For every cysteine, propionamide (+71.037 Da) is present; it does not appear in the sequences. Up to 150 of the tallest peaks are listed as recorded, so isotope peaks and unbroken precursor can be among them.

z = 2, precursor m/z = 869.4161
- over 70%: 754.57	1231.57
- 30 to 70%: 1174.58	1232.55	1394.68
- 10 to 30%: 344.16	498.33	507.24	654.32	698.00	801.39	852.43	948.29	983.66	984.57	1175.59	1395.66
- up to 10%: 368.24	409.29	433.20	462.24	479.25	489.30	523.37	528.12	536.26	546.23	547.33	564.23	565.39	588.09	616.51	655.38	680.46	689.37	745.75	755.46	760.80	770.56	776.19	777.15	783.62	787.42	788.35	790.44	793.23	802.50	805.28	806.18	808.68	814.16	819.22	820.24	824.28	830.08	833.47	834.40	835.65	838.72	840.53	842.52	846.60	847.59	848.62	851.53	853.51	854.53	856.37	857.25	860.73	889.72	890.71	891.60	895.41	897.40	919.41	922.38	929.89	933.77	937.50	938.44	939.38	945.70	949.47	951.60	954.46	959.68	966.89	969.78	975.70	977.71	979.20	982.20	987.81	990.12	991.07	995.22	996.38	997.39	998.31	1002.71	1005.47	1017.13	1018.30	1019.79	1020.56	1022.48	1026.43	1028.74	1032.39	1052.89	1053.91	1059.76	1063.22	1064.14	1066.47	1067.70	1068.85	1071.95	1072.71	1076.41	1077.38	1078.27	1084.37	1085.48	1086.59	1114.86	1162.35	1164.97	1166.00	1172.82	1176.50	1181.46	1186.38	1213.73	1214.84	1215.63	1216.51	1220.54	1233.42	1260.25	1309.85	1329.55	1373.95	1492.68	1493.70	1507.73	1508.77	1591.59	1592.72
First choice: TELYGPEFFMNYVK
Certainty: near certain
Modifications: none; Theoretical neutral mass: 1736.8120 Da; Precursor error: +3.3 ppm; Share of listed intensity explained: 58%; Bond coverage: 11 of 13; Stretches of unproven order: T1-E2, P6-E7
Fragment ions: 344.16 is b3 | 409.29 is y3 | 479.25 is a4 | 489.30 is b4-H2O | 507.24 is b4 | 523.37 is y4 | 536.26 is a5 | 546.23 is b5-H2O | 547.33 is b5-H2O+i | 564.23 is b5 | 616.51 is y10²⁺ | 654.32 is y5 | 655.38 is y5+i | 698.00 is y11²⁺ | 754.57 is y12²⁺ | 790.44 is b7 | 801.39 is y6 | 802.50 is y6+i | 919.41 is b8-H2O | 937.50 is b8 | 938.44 is b8+i | 948.29 is y7 | 949.47 is y7+i | 1066.47 is b9-H2O | 1174.58 is y9 | 1175.59 is y9+i | 1231.57 is y10 | 1232.55 is y10+i | 1329.55 is b11 | 1394.68 is y11 | 1395.66 is y11+i | 1492.68 is b12 | 1493.70 is b12+i | 1507.73 is y12 | 1508.77 is y12+i | 1591.59 is b13 | 1592.72 is b13+i

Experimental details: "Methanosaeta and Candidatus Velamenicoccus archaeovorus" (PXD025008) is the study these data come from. Conditions of this sample: run type: fraction series; organism: Methanosaeta and Candidatus Velamenicoccus archaeovorus (enrichment culture); material: cells; medium: methanogenic medium with limonene as carbon source; extract: 10 000 S pellet (10kS cells); fraction: gel slice 04. Digested with trypsin. Data were collected with CID fragmentation on LTQ Orbitrap Velos. Fragment tolerance: 0.5 m/z.